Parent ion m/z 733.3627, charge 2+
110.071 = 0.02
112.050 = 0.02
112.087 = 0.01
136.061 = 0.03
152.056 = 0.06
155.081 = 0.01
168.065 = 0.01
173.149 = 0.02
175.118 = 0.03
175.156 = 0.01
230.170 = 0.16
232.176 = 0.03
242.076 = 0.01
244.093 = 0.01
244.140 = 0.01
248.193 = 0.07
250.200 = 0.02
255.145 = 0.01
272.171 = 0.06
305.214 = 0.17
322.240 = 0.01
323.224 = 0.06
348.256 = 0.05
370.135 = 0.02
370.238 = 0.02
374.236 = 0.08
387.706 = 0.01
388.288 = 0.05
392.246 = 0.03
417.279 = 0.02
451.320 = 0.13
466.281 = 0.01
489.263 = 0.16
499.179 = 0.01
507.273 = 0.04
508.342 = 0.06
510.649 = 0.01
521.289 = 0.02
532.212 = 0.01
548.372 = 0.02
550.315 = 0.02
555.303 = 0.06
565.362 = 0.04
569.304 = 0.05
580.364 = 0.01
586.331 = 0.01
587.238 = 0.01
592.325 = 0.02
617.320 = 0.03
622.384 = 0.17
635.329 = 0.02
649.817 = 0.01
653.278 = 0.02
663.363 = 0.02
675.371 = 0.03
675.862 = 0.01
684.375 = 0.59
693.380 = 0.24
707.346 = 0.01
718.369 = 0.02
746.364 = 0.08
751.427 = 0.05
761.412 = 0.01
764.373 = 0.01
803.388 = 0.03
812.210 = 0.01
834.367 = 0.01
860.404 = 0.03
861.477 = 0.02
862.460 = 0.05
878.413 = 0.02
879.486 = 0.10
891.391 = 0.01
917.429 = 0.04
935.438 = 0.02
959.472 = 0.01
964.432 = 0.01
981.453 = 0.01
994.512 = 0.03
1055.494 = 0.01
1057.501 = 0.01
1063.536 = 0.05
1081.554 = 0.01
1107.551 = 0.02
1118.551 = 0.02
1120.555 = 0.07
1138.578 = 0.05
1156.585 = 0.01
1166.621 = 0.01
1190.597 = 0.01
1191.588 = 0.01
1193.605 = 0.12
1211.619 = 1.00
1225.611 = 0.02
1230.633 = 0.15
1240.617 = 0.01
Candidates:
  [TMTpro]-S[Phospho]DQEGGGK[TMTpro], confident, 99%
Modifications: a TMTpro tag on the N-terminus, phosphorylation on S1 and a TMTpro tag on K8
Precursor mass error: +0.1 ppm
Cleavages seen: 7 of 7
Measured neutral mass: 1464.711 Da
Peptide ends: one end was not made by the enzyme
Order not fixed by the main ion series: none
Fragment ions:
- 244.093: int EGG
- 305.214: cleaved tag
- 451.320: y(1)
- 489.263: b(2)-98
- 508.342: y(2)
- 565.362: y(3)
- 587.238: b(2)
- 617.320: b(3)-98
- 622.384: y(4)
- 684.375: prec-98^2
- 746.364: b(4)-98
- 751.427: y(5)
- 803.388: b(5)-98
- 860.404: b(6)-98
- 861.477: y(6)-18
- 862.460: y(6)-17
- 879.486: y(6)
- 917.429: b(7)-98
- 994.512: y(7)

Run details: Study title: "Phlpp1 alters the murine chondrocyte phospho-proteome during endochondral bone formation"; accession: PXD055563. Taxon: Mus musculus. The enzyme used for digestion was trypsin. Which instrument? Orbitrap Fusion Lumos.